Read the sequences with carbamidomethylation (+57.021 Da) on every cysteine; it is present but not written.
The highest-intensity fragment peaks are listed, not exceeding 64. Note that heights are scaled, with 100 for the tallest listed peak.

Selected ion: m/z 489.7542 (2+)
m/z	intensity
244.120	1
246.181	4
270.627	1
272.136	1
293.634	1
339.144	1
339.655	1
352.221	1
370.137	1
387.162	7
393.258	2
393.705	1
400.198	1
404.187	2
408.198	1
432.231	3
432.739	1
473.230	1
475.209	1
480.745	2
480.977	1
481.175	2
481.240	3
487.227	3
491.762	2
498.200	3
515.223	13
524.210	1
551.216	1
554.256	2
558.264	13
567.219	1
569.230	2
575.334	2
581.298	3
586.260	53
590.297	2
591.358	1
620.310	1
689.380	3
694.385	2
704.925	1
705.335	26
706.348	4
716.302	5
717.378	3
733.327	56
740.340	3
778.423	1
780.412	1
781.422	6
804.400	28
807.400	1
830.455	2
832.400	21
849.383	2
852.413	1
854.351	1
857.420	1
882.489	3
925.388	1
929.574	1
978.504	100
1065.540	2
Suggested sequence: DRDQAFVK [99%]
Mods: none
Cleavages seen: 6 of 7
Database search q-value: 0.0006
Taxon: Flavobacterium johnsoniae
Measured neutral mass: 977.494 Da
Labelled peaks: 246.18 (y2+), 272.14 (b2+), 293.63 (b5++), 370.14 (b3-NH3+), 387.16 (b3+), 400.20 (internal RDQ), 480.75 (p-H2O++), 481.24 (p-NH3++), 487.23 (a4+), 498.20 (b4-NH3+), 515.22 (b4+), 558.26 (a5+), 569.23 (b5-NH3+), 586.26 (b5+), 705.34 (a6+), 716.30 (b6-NH3+), 733.33 (b6+), 804.40 (a7+), 832.40 (b7+), 978.50 (p+)

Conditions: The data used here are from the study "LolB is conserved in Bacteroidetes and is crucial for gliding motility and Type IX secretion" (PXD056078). The sample comes from Flavobacterium johnsoniae. The protein sample was treated with trypsin for digestion. Data were collected on timsTOF Pro.